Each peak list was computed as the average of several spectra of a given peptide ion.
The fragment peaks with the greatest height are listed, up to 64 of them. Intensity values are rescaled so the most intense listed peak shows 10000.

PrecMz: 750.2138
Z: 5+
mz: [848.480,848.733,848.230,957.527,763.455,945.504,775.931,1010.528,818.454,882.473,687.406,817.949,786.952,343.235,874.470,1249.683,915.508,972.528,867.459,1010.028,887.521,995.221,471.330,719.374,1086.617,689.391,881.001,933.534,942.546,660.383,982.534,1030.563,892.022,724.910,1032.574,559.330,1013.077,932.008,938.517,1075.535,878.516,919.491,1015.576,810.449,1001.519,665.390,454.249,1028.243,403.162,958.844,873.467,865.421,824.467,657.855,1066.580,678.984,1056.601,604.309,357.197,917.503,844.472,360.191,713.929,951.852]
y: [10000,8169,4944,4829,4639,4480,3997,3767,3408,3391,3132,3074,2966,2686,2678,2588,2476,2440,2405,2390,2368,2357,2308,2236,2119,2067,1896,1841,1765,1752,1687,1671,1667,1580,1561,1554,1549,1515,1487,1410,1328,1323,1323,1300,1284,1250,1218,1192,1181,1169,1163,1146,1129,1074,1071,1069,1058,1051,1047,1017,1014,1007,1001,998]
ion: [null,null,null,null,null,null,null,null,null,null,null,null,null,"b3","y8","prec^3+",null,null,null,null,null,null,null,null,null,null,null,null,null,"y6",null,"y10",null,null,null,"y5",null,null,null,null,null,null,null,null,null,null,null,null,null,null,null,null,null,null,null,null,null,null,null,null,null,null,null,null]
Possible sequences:
- KITLQNGKLNVPENPIIPYIEGDGIGVDVTPAMLK | low

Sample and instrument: The sample was obtained from Escherichia coli. Fragmented using HCD.